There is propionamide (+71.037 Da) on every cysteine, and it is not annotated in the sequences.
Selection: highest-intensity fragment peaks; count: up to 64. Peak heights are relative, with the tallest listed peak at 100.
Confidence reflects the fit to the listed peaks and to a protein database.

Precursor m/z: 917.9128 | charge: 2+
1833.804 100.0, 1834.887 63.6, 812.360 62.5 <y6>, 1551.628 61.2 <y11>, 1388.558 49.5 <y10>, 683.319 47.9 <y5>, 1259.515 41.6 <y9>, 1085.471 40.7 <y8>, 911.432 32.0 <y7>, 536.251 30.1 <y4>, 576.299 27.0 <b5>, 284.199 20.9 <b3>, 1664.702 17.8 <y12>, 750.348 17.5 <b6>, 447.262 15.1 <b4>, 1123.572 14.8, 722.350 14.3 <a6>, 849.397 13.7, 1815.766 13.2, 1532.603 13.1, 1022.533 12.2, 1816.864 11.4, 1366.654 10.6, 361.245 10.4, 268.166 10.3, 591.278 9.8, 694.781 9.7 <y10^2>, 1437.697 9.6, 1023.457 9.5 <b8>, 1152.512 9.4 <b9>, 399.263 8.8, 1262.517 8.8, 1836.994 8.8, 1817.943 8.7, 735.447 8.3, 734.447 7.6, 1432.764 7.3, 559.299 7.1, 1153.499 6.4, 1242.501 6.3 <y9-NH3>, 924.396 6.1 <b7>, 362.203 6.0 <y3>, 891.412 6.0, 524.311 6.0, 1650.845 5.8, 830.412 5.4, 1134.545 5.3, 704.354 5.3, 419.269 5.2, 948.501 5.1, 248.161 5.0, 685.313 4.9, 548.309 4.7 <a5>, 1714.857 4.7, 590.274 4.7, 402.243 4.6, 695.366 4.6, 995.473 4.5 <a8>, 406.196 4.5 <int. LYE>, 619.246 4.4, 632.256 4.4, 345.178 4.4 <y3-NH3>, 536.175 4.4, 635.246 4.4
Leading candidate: GLLYECCVEFCQSK
Probability: 0.99
Modifications: only the fixed ones
Elemental formula: C79H123N19O25S3
Share of listed intensity explained: 54%
Bonds covered: 10 of 13
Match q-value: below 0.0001
Taxon: Homo sapiens
Residues the ladder does not order: G1-L2, Q12-K14

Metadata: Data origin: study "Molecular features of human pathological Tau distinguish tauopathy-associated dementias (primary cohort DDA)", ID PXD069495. This sample is of Homo sapiens origin. Sample conditions: material: cerebral cortex; clinical group: chronic traumatic encephalopathy; extract: sarkosyl-insoluble fraction. Enzyme used for proteolysis: trypsin. For these measurements the instrument was timsTOF Pro.